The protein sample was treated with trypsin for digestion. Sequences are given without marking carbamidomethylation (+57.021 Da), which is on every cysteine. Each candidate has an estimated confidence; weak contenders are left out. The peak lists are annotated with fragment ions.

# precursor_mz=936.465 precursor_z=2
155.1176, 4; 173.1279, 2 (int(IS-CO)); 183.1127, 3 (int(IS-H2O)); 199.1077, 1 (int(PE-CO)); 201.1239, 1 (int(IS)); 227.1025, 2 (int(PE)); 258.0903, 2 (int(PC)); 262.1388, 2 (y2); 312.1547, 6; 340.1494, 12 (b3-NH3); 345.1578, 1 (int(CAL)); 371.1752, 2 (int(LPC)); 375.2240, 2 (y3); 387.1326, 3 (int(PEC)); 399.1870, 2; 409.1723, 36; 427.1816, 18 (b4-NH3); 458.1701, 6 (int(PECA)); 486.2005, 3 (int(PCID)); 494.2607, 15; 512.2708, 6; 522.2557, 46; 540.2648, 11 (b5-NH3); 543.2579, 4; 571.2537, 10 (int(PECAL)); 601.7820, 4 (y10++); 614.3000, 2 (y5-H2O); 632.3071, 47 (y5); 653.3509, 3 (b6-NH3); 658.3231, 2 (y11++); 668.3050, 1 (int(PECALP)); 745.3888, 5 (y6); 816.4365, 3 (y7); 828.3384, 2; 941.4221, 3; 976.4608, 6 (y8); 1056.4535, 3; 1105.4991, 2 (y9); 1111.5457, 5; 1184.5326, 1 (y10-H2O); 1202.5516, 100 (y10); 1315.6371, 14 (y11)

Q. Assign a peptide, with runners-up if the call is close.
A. QDISIIPECALPCIDK, confident

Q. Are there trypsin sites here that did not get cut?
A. No.

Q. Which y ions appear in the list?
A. y2, y3, y5, y6, y7, y8, y9, y10 and y11.